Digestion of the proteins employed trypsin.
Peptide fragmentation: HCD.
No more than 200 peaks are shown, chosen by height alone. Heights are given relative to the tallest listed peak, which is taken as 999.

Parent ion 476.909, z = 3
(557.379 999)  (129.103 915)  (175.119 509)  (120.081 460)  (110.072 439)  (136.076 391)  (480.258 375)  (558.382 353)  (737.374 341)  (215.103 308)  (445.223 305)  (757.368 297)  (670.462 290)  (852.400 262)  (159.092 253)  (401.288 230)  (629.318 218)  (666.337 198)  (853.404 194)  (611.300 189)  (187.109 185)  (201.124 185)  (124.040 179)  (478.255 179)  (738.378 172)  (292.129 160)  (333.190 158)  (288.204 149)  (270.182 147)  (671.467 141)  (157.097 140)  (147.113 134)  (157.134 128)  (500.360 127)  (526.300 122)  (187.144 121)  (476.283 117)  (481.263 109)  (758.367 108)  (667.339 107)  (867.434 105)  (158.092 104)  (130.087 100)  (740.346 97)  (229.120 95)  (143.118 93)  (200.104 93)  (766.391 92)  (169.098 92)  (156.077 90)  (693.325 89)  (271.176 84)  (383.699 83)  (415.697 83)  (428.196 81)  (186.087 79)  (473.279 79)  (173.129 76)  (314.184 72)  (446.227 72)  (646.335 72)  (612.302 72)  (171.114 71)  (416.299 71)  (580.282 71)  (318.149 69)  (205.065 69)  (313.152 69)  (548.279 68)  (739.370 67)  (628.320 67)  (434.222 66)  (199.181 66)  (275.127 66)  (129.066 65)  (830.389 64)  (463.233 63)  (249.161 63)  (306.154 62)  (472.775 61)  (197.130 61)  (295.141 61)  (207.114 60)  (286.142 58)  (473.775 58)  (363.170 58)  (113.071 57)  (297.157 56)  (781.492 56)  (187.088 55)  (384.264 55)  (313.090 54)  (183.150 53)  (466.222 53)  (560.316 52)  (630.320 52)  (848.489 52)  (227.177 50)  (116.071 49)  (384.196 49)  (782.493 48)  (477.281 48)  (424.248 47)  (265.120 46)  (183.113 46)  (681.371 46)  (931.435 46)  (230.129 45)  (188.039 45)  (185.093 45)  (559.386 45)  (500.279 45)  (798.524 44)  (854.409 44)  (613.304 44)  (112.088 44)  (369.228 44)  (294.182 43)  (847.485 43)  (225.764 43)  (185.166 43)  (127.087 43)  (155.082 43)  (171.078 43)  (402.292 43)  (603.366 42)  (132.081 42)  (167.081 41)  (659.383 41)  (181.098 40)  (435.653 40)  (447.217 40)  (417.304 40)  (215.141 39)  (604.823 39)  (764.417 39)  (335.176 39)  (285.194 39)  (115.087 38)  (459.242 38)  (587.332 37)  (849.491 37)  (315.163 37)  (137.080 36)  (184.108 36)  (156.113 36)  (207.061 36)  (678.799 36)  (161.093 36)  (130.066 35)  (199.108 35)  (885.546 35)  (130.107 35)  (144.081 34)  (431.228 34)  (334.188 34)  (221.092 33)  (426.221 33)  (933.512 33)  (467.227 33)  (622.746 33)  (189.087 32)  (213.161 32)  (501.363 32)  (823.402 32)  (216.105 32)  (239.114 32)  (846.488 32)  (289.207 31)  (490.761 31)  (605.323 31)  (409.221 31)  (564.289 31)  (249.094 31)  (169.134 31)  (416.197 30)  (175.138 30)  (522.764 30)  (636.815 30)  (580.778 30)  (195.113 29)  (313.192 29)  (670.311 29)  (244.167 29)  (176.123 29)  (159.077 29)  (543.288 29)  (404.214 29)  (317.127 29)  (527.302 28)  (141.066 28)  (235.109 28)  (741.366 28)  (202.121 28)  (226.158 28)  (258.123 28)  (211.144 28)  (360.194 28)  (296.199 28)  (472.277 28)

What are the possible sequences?
1) GVLDITHEM[+15.9949]LER 98%

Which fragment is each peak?
y1 = 175.119, y4 = 564.289, y5 = 693.325, y6 = 830.389, y6(2+) = 415.697, y7 = 931.435, y7(2+) = 466.222, y8(2+) = 522.764, y9(2+) = 580.282, y10(2+) = 636.815, b2 = 157.097, b3 = 270.182, y1-17 = 158.092, y6-64 = 766.391, y6-64(2+) = 383.699, y7-64 = 867.434, y7-64(2+) = 434.222, y8-64(2+) = 490.761, y9-64(2+) = 548.279, y10-64(2+) = 604.823, a2 = 129.103, Imm-H = 110.072, Imm-R-17 = 112.088, a2 M+1 = 130.107, y1 M+1 = 176.123, y6(2+) M+1 = 416.197, y9(2+) M+1 = 580.778, y10-64(2+) M+1 = 605.323
Apparently also in the isolation window: VDAWFGTR [z=2] - b2 = 215.103, b3 = 286.142, y3 = 333.190, y4 = 480.258, y5 = 666.337, y6 = 737.374, y7 = 852.400